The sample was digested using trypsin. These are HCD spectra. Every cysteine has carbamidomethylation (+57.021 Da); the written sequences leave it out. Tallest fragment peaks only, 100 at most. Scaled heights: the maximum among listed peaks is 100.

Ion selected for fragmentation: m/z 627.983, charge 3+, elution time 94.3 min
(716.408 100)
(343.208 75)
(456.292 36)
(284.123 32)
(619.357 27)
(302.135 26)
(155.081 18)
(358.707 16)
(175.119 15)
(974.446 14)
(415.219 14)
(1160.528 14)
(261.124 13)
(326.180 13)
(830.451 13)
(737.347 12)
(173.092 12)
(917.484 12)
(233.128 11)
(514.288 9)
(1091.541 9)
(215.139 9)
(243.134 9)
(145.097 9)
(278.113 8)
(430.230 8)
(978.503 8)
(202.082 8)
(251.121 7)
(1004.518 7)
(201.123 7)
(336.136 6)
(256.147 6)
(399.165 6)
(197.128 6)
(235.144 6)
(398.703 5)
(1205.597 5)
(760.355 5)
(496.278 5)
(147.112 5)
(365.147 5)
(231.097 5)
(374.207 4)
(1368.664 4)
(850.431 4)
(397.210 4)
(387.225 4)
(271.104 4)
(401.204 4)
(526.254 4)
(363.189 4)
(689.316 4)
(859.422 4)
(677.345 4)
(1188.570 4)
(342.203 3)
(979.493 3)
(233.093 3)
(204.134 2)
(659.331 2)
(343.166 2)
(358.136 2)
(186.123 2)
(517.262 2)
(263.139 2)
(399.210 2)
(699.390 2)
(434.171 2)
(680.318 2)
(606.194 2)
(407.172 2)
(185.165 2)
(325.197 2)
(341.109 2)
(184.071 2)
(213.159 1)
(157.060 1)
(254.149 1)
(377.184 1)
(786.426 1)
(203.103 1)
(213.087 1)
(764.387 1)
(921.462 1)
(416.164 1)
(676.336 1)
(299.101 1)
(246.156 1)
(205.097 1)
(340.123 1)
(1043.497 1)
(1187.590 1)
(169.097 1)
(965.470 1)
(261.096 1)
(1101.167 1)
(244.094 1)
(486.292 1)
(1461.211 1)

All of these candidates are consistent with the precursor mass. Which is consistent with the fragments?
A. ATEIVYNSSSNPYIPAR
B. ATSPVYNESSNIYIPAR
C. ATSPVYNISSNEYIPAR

Answer: A

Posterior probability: 0.99
Interpreted peaks: 145.097 a2, 155.081 b2-H2O, 169.097 internal PA, 173.092 b2, 175.119 y1, 184.071 internal NS-H2O, 185.165 internal IV-CO, 202.082 internal NS, 203.103 internal TE-CO, 213.087 internal TE-H2O, 213.159 internal IV, 215.139 internal EI-CO, 231.097 internal TE, 233.128 internal PY-CO, 235.144 internal VY-CO, 243.134 internal EI, 246.156 y2, 261.124 internal PY, 263.139 internal VY, 278.113 internal YN, 284.123 b3-H2O, 302.135 b3, 325.197 y3-H2O, 326.180 y3-NH3, 342.203 internal EIV, 343.208 y3, 358.707 y6++, 365.147 internal YNS, 374.207 internal PYI, 377.184 internal VYN, 387.225 a4, 397.210 b4-H2O, 415.219 b4, 456.292 y4, 486.292 a5, 496.278 b5-H2O, 514.288 b5, 619.357 y5, 659.331 b6-H2O, 677.345 b6, 699.390 y6-NH3, 716.408 y6, 830.451 y7, 917.484 y8, 1004.518 y9, 1091.541 y10, 1187.590 y11-H2O, 1188.570 y11-NH3, 1205.597 y11, 1368.664 y12